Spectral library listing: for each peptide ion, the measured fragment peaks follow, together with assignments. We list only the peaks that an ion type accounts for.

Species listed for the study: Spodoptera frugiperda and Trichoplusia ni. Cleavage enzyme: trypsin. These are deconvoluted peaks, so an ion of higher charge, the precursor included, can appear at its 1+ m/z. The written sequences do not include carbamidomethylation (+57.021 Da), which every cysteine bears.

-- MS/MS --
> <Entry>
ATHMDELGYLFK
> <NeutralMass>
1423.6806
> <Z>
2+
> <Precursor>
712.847
|ProductMz|INTENSITY [%]|assignment|
|:-:|:-:|:-:|
|120.081|16|imm F|
|129.103|15|y1-H2O|
|130.087|9|y1-NH3|
|136.076|13|imm Y|
|145.097|3|a2|
|147.113|22|y1|
|239.115|7|internal TH|
|241.112|3|internal HM-CO|
|269.107|11|internal HM|
|276.172|5|y2-H2O|
|292.141|15|b3-H2O|
|294.182|44|y2|
|310.151|37|b3|
|334.176|5|internal LGY|
|384.133|4|internal HMD|
|407.266|16|y3|
|413.200|3|a4|
|415.184|3|internal DELG|
|441.192|6|b4|
|485.184|3|internal THMD|
|513.176|4|internal HMDE|
|556.220|10|b5|
|570.327|6|y4|
|667.250|3|b6-H2O|
|685.263|14|b6|
|740.434|11|y6|
|780.338|2|b7-H2O|
|798.344|11|b7|
|837.358|3|b8-H2O|
|855.368|35|b8|
|869.481|12|y7|
|984.505|51|y8|
|990.434|14|a9|
|1000.419|7|b9-H2O|
|1018.432|42|b9|
|1097.531|2|y9-H2O|
|1103.521|3|a10|
|1115.546|79|y9|
|1131.515|19|b10|
|1234.595|3|y10-H2O|
|1252.604|100|y10|
|1278.586|3|b11|
|1353.654|12|y11|
|1424.691|38|prec|
Confidence in the match: near certain

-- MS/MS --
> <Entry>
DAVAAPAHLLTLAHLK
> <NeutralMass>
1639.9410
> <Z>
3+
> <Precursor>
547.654
|ProductMz|INTENSITY [%]|assignment|
|:-:|:-:|:-:|
|159.077|24|a2|
|187.072|33|b2|
|240.134|4|internal AAP|
|286.140|19|b3|
|306.156|4|internal PAH|
|419.237|4|internal PAHL|
|642.897|24|y12²⁺|
|682.426|14|y6|
|795.513|21|y7|
|846.451|35|b9|
|908.594|15|y8|
|1045.653|28|y9|
|1116.688|4|y10|
|1213.745|100|y11|
|1355.816|90|y13|
|1454.883|28|y14|
Confidence in the match: near certain